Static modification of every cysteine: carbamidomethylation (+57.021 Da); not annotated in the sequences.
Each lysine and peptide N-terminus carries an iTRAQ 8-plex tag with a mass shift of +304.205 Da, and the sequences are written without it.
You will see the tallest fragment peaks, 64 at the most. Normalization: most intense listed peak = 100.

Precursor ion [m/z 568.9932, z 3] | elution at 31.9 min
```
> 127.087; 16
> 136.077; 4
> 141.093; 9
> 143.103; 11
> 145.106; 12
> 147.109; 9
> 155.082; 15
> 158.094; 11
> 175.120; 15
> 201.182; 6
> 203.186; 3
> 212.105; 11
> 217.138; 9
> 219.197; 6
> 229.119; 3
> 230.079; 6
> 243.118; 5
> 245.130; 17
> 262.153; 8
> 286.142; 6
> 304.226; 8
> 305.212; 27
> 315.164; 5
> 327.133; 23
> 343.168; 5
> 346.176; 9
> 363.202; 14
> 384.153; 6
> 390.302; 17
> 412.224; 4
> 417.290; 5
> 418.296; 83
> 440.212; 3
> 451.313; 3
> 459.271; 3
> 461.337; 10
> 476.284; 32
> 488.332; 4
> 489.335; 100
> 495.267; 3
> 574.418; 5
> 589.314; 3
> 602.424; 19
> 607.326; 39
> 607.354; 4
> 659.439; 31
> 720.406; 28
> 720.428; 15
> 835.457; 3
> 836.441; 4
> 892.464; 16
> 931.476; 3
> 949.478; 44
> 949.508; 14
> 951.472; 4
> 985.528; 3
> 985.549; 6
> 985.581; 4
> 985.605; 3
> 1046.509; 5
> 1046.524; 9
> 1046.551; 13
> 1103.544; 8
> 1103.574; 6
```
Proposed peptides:
  IALGPGGDLMLTSR (prob. 99%)
Chemical formula: C67[13C]7H129N20[15N]O22S; Calculated monoisotopic mass: 1703.9547 Da; Bonds covered: 12 of 13; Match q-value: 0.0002; Observed mass: 1703.958 Da; Order not shown by the fragments: G7-D8
Peaks accounted for:
y(1)	175.120
y(2)	262.153
y(3)	363.202
y(4)	476.284
y(5)	607.326
y(6)	720.406
y(8)	892.464
y(9)	949.478
y(10)	1046.524
y(11)	1103.544
b(1)	418.296
b(2)	489.335
b(3)	602.424
b(4)	659.439
b(8)	985.549
y(1)-NH3	158.094
y(3)-NH3	346.176
y(5)-H2O	589.314
y(9)-H2O	931.476
a(1)	390.302
a(2)	461.337
a(3)	574.418
int(GP-CO)	127.087
int(GP)	155.082
int(GPG)	212.105
int(LM-CO)	217.138
int(DL)	229.119
int(GGD)	230.079
int(LM)	245.130
int(GDL)	286.142
int(PGGD)	327.133
int(PGGDL)	440.212
tag ion	305.212

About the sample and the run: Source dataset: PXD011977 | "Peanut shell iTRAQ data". Sample source (organism): Arachis hypogaea. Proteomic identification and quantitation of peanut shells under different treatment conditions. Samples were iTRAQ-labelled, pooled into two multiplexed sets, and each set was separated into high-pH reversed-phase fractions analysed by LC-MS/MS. Experimental condition: run type: fraction series; material: shell; extract: high-pH reversed-phase peptide fraction; itraq channels: mixed treatment conditions. Protein digestion was performed with trypsin. Mass spectrometer used: TripleTOF 5600.